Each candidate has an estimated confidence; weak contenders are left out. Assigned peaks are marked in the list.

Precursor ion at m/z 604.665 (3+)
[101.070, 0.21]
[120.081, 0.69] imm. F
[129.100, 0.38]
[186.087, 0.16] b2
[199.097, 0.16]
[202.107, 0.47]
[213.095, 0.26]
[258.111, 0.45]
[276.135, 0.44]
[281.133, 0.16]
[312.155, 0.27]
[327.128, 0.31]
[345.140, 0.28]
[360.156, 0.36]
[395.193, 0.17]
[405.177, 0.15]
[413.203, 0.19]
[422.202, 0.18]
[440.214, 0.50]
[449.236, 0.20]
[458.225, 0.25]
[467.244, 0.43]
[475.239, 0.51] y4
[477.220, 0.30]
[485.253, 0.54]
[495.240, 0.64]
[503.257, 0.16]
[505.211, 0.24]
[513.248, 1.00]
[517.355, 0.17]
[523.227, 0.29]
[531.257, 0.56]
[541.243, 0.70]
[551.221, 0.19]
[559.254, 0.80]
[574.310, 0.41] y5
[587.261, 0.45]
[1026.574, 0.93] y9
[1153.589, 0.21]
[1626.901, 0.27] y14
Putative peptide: ANPDFLKPLEIVGGWR (0.90)
Molecular formula: C85H130N22O22 | Theoretical neutral mass: 1810.9730 Da | Matched intensity: 20% | Cleavages seen: 4 of 15 | Neutral mass: 1810.973 Da | Stretches of unproven order: A1-N2, P3-K7, P8-I11, G13-R16

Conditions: Protease for the digest: trypsin.